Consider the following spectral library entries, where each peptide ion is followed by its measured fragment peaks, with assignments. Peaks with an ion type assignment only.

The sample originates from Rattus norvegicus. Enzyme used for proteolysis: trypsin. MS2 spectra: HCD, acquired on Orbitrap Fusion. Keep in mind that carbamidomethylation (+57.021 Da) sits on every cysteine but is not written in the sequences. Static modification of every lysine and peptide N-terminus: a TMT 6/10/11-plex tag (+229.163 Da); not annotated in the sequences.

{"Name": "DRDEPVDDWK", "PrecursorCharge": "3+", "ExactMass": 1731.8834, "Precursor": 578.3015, "peak_mz": [159.092,230.170,251.153,308.666,312.155,345.197,373.188,376.276,421.715,427.183,471.248,484.272,501.299,528.762,550.283,562.356,586.276,599.299,616.326,677.382,717.374,728.342,745.369,792.409,891.478,988.531,1056.516,1099.559,1154.518,1171.542], "ab": [0.34,0.66,0.22,1.00,0.11,0.25,0.45,0.61,0.34,0.08,0.08,0.08,0.07,0.51,0.09,0.77,0.48,0.65,0.17,0.27,0.10,0.77,0.08,0.30,0.07,0.12,0.13,0.05,0.07,0.20], "assignment": ["immonium W","intact tag","b2^2","b3^2","int PVD","b1","b4^2","y1","b5^2","int PVDD","b6^2","b2-17","b2","b7^2","y7-18^2","y2","b8^2","b3-17","b3","y3","a4","b4-17","b4","y4","y5","y6","b7","y7-18","b8-17","b8"]}
Conf.: 0.99

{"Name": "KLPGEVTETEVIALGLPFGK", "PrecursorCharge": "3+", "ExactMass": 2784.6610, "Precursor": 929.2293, "peak_mz": [120.081,155.082,230.170,231.098,350.760,376.276,433.298,492.319,541.853,564.356,580.366,583.371,587.429,592.377,647.893,656.898,672.518,677.419,698.416,700.512,707.422,762.937,771.943,790.502,821.478,847.523,955.635,960.608,983.630,1031.642,1082.696,1312.790], "ab": [0.14,0.05,0.79,0.08,0.12,0.24,0.35,0.50,0.34,0.05,0.18,0.12,0.23,0.35,0.14,0.78,0.05,1.00,0.55,0.24,0.54,0.53,0.96,0.06,0.28,0.18,0.05,0.06,0.16,0.07,0.11,0.08], "assignment": ["immonium F","int PG","intact tag","int TE","b2^2","y1","y2","b5^2","b6^2","y9-17^2","y3","b7-18^2","b1","b7^2","b8-18^2","b8^2","a2","y4","b9-18^2","b2","b9^2","b10-18^2","b10^2","y5","b11^2","y6","a5","y7","b5","y8","b6","b8"]}
Conf.: 0.99

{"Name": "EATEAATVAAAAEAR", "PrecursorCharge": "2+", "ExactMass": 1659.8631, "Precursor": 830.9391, "peak_mz": [143.081,158.092,173.092,175.119,201.087,214.119,229.130,230.170,246.156,272.124,284.124,302.135,331.218,359.213,373.172,402.255,430.251,492.764,503.303,513.287,531.295,588.311,632.346,659.347,660.341,731.378,758.416,802.415,859.460,885.452,903.462,930.500,984.520,1001.537,1073.567,1130.573,1214.600,1231.625,1302.664], "ab": [0.09,0.24,0.10,0.76,0.13,0.11,0.18,1.00,0.74,0.12,0.13,0.11,0.59,0.70,0.12,0.13,0.34,0.26,0.10,0.09,0.35,0.10,0.17,0.15,0.72,0.54,0.11,0.53,0.09,0.43,0.39,0.14,0.12,0.27,0.15,0.13,0.09,0.14,0.25], "assignment": ["int AA","y1-17","int AT","y1","int EA","int AAA","y2-17","intact tag","y2","int EAA","int ATE-18","int ATE","a1","b1","int ATEA","a2","b2","y11-17^2","a3","b3-18","b3","y6","a4","y7","b4","b5","y8","b6","y9","b7-18","b7","y10","b8-18","y11","b9","y12","y13-17","y13","y14"]}
Conf.: 0.99

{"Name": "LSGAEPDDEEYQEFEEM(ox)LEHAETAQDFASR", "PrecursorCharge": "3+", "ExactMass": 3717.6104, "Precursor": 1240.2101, "peak_mz": [120.081,136.075,158.092,175.119,181.108,209.103,213.087,230.170,241.081,244.093,245.077,245.124,249.098,249.123,258.108,259.092,262.151,267.109,277.118,292.129,315.130,315.259,320.135,328.114,333.188,338.146,343.254,388.151,406.161,421.172,430.287,457.156,463.229,480.256,487.308,530.351,558.345,586.199,595.283,659.393,687.388,723.343,794.379,895.427,899.468,1014.495,1024.470,1095.506,1115.544,1143.537,1232.565,1272.580,1435.643], "ab": [0.18,0.26,0.07,0.18,0.05,0.11,0.12,0.41,0.09,0.06,0.06,0.09,0.06,0.05,0.07,0.06,0.06,0.05,0.08,0.11,0.06,0.12,0.08,0.32,0.04,0.06,0.26,0.05,0.05,0.06,0.14,0.13,0.05,0.53,0.21,0.20,0.35,0.11,0.11,0.24,1.00,0.06,0.10,0.10,0.09,0.34,0.16,0.29,0.05,0.13,0.11,0.21,0.07], "assignment": ["immonium F","immonium Y","y1-17","y1","int HA-28","int HA","int PD","intact tag","int EE-18","int QD","int DE","y2-17","int EH-18","int EF-28","int QE","int EE","y2","int EH","int EF","int YQ","int AQD","a1","int EHA-18","int PDD","y3","int EHA","b1","int EFE-18","int EFE","int EYQ","b2","int EPDD","y4-17","y4","b3","a4","b4","int PDDEE","y5","a5","b5","y6","y7","y8","b7","b8","y9","y10","a9","b9","y11","b10","b11"]}
Conf.: 0.99

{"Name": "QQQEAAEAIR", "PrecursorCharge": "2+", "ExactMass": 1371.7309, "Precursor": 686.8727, "peak_mz": [158.092,175.119,201.087,230.170,271.176,272.124,288.203,330.234,342.214,358.229,359.240,457.205,458.292,486.288,559.319,586.351,614.346,630.358,678.360,715.394,743.389,759.401,814.428,885.464,887.459,986.509,998.489,1014.507,1085.544], "ab": [0.11,0.62,0.10,1.00,0.11,0.11,0.07,0.21,0.06,0.37,0.37,0.06,0.08,0.23,0.07,0.09,0.19,0.29,0.14,0.07,0.34,0.10,0.32,0.25,0.10,0.08,0.10,0.37,0.17], "assignment": ["y1-17","y1","int EA","intact tag","y2-17","int EAA","y2","a1","y3-17","b1","y3","int QQEA","a2","b2","y5","a3","b3","y6","precursor-17^2","a4","b4","y7","b5","b6","y8","a7","y9-17","b7","b8"]}
Conf.: 0.99